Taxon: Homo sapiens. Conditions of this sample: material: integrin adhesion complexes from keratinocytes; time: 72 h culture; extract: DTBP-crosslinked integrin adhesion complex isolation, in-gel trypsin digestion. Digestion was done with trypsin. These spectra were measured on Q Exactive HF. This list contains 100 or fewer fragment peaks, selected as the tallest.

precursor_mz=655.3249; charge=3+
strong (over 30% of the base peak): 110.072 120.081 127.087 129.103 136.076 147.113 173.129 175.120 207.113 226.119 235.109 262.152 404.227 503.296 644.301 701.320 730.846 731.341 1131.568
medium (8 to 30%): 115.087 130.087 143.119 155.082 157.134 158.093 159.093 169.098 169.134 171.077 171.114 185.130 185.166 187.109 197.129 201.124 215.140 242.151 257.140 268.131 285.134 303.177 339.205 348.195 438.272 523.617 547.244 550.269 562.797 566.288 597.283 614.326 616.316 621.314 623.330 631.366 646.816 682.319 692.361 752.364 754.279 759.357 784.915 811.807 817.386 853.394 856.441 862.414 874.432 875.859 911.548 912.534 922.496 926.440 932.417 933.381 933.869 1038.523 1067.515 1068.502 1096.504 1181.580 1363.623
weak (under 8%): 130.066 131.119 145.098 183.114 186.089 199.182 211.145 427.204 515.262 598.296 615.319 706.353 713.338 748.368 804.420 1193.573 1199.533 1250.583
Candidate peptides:
  SFIVGPP[Oxidation]GPP[Oxidation]GPQGPP[Oxidation]GDSR (0.75)
Precursor neutral mass: 1962.953 Da
Fragment assignments:
y1	175.120
y2	262.152
y5	547.244
y6	644.301
y7	701.320
y9	926.440
y11	1096.504
y12	1193.573
y12^2+	597.283
y13	1250.583
y14	1363.623
y14^2+	682.319
y15^2+	730.846
y16^2+	759.357
b2	235.109
b3	348.195
b11	1038.523
y1-17	158.093
y18-18^2+	856.441
a2	207.113
GPP[Oxidation] internal	268.131
immonium F	120.081